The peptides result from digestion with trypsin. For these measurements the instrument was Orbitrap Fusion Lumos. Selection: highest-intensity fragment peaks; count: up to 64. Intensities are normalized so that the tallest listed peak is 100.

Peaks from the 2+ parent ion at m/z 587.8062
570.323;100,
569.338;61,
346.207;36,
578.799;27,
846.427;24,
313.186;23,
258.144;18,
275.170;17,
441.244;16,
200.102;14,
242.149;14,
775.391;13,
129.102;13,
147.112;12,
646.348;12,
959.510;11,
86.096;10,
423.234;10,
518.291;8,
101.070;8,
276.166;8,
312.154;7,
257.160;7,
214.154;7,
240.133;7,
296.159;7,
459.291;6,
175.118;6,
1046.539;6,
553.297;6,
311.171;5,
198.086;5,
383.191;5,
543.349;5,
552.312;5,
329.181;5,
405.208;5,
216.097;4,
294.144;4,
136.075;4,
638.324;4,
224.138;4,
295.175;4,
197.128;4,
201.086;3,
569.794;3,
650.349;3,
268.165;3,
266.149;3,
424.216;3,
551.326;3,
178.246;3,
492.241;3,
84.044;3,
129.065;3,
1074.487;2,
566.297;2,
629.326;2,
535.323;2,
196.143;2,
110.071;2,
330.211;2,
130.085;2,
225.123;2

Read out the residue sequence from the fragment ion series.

Given a precursor m/z of 587.8062 and a charge of 2+, the neutral mass equals 1173.598 Da.

y series (read from the C-terminus; start 19.018, water plus a proton):
y1 175.118: +156.100 = R
y2 276.166: +101.048 = T
y3 405.208: +129.042 = E
y4 518.291: +113.083 = L/I
y5 646.348: +128.057 = Q
y6 775.391: +129.043 = E
y7 846.427: +71.036 = A
y8 959.510: +113.083 = L/I
y9 1046.539: +87.029 = S
Intact peptide (MH+) less the final y ion: 128.07 = Q

b series, read from the N-terminus, starting from a proton (1.007):
b2 216.097: +215.090 = a gap that could be N + T, or Q + S
b3 329.181: +113.084 = L/I

Record: peptide QSLAEQLETR, matched; mass 1173.599 Da, calculated. The steps do not tell L from I, so the letters chosen there are not shown by the ladders.

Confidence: 99%
Peak labels: 175.118 -> y1 | 276.166 -> y2 | 405.208 -> y3 | 518.291 -> y4 | 646.348 -> y5 | 775.391 -> y6 | 846.427 -> y7 | 959.510 -> y8 | 1046.539 -> y9 | 216.097 -> b2 | 329.181 -> b3 | 629.326 -> y5-NH3 | 198.086 -> b2-H2O | 311.171 -> b3-H2O | 312.154 -> b3-NH3 | 383.191 -> b4-NH3 | 101.070 -> a1 | 578.799 -> prec-H2O²⁺ | 84.044 -> imm E-H2O | 86.096 -> imm L/I